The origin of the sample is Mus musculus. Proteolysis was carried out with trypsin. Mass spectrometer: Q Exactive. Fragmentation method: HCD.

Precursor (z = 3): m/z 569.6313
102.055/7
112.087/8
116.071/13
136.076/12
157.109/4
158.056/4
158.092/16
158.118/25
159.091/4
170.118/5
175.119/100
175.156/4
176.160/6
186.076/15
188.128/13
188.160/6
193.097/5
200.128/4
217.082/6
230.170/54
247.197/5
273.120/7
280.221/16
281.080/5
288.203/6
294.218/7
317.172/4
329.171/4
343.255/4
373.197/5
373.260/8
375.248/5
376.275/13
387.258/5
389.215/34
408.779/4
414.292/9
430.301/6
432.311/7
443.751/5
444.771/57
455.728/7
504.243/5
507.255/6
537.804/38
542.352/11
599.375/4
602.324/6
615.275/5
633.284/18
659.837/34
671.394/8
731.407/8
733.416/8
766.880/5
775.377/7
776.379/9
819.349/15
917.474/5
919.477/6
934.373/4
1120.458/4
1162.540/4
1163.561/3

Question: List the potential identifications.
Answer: [TMT6plex]-K[TMT6plex]WDADEDVDR
Estimated probability: 99%

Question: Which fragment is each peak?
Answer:
* 102.055 = immonium E
* 112.087 = immonium R-NH3
* 157.109 = y1-H2O
* 158.092 = y1-NH3
* 159.091 = immonium W
* 175.119 = y1
* 230.170 = whole tag
* 273.120 = y2-NH3
* 294.218 = b1(2+)
* 387.258 = b2(2+)
* 389.215 = y3
* 444.771 = b3(2+)
* 504.243 = y4
* 537.804 = b5(2+)
* 602.324 = b6(2+)
* 615.275 = y5-H2O
* 633.284 = y5
* 659.837 = b7(2+)
* 766.880 = b9(2+)
* 819.349 = y7
* 934.373 = y8
* 1120.458 = y9

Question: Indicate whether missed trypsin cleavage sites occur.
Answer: The enzyme failed to cut after K1, giving a count of 1.